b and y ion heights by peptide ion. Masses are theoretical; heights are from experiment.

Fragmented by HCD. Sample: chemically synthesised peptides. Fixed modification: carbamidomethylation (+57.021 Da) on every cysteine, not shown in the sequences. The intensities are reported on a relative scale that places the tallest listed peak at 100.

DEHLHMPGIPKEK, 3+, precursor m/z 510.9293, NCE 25
147.1128;10 y1
245.0768;4 b2
251.1552;15 y4 2+
276.1554;4 y2
316.6430;18 b5 2+
382.1632;26 b6 2+
384.7343;100 y7 2+
430.6896;2 b7 2+
450.2546;11 y8 2+
459.2003;20 b8 2+
495.2198;12 b4
501.3031;64 y4
515.7424;17 b9 2+
518.7841;4 y9 2+
575.3260;7 y10 2+
614.3872;2 y5
628.3162;2 b11 2+
632.2787;67 b5
643.8555;22 y11 2+
671.4086;12 y6
692.8375;7 b12 2+
763.3192;43 b6
768.4614;68 y7
917.3934;8 b8
1030.4774;11 b9

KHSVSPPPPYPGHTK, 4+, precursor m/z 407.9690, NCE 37
147.1128;7 y1
193.1133;3 y3 2+
248.1605;17 y2
266.1612;12 b2
270.1505;25 y5 2+
318.6768;69 b6 2+
351.6821;3 y6 2+
353.1932;12 b3
367.2032;89 b7 2+
385.2194;18 y3
400.2085;6 y7 2+
415.7296;14 b8 2+
442.2408;17 y4
448.7349;16 y8 2+
452.2616;2 b4
464.2560;3 b9 2+
539.2936;100 y5
636.3464;14 b6
702.3569;12 y6
733.3992;4 b7
799.4097;18 y7
896.4625;8 y8

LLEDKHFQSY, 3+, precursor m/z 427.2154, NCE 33
182.0812;100 y1
227.1754;15 b2
269.1132;39 y2
397.1718;4 y3
462.7141;5 y7 2+
471.2449;3 b4
583.7775;8 y9 2+
681.2991;9 y5
809.3940;6 y6
883.4672;2 b7
924.4210;12 y7
1053.4636;4 y8

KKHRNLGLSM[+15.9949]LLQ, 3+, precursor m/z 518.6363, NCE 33
129.1022;100 b2 2+
147.0764;100 y1
257.1972;2 b2
260.1605;11 y2
474.2985;3 b8 2+
517.8145;5 b9 2+
591.3322;33 b10 2+
647.8743;32 b11 2+
664.4001;1 b5
704.4163;11 b12 2+